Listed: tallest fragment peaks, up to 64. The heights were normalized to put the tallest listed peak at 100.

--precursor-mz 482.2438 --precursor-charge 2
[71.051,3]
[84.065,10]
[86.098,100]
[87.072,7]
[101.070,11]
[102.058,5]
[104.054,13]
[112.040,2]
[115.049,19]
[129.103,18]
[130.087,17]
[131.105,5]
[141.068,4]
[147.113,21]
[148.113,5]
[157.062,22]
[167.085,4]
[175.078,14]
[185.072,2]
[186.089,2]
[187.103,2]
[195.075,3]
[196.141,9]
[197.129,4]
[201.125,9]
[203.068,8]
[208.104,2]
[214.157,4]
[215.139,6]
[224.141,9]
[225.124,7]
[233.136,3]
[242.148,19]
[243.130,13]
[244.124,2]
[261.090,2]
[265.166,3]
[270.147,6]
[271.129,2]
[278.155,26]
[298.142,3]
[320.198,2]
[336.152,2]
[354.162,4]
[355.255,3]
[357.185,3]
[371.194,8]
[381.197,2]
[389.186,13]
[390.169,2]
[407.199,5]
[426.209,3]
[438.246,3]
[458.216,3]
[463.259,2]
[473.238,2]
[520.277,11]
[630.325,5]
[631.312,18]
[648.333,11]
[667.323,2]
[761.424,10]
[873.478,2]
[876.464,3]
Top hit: SDIQLEMK - 99%
PTMs: none | Elemental formula: C40H70N10O15S | Mass error: -1.3 ppm | Bond coverage: 7 of 7 | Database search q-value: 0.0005 | Organism: Apis mellifera | Neutral mass: 962.473 Da | Order taken from the database: none
Peak labels:
imm. L/I 86.098
y2 278.155
y1 147.113
internal IQ 242.148
y1-H2O 129.103
y5-NH3 631.312
y1-NH3 130.087
imm. M 104.054
y3-H2O 389.186
y4 520.277
imm. Q 101.070
y5 648.333
y6 761.424
internal QLE 371.194
b2 203.068
y3 407.199
y5-H2O 630.325
imm. E 102.058
internal IQ-CO 214.157
b3-H2O 298.142
y7 876.464
b4-H2O 426.209
internal EM 261.090
y3-NH3 390.169
parent-H2O++ 473.238

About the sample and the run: The specimen is from Apis mellifera. Recorded for this sample: material: sperm; time: adult male, 2-3 weeks after emergence; method: MudPIT, strong cation exchange then C18, Agilent QTOF. Digestion was done with trypsin.